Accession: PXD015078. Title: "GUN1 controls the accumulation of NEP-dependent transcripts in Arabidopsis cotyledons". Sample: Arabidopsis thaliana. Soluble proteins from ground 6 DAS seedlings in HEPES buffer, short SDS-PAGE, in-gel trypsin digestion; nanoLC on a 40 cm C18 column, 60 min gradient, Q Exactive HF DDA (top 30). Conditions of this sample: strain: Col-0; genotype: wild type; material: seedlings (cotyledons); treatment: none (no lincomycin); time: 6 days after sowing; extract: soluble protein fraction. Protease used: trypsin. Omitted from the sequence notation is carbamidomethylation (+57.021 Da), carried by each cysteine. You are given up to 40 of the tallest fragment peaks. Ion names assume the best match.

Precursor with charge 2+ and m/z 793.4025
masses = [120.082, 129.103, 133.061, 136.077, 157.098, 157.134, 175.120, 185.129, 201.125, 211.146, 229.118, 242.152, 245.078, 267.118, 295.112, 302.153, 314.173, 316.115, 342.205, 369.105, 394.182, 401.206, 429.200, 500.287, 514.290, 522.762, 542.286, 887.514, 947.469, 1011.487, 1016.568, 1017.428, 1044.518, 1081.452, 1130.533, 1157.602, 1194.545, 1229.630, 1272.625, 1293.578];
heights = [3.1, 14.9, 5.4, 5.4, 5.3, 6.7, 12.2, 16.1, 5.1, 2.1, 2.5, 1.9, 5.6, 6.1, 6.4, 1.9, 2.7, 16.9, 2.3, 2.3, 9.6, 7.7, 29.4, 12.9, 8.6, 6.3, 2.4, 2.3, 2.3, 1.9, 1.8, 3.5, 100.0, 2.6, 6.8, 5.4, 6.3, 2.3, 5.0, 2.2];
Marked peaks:
ion	m/z
y1 +R	175.120
y4 +PID	500.287
y8	947.469
y9 +P	1044.518
y9++	522.762
y10 +I	1157.602
y11 +D	1272.625
b2 +IA	185.129
b3 +E	314.173
b4 +D	429.200
b5 +I	542.286
a2	157.134
a4	401.206
a5	514.290
int(SL)	201.125
int(IP)	211.146
int(DI)	229.118
int(ED)	245.078
int(AED)	316.115
Candidate: IAEDIPSCSLPIDR, 99%
PTMs: only the fixed ones; Elemental formula: C67H112N18O24S; Monoisotopic mass: 1584.7818 Da; Mass error: +5.5 ppm; Backbone bonds with an ion: 7 of 13; Measured neutral mass: 1584.790 Da; Stretches of unproven order: I1-A2, S7-L10, P11-D13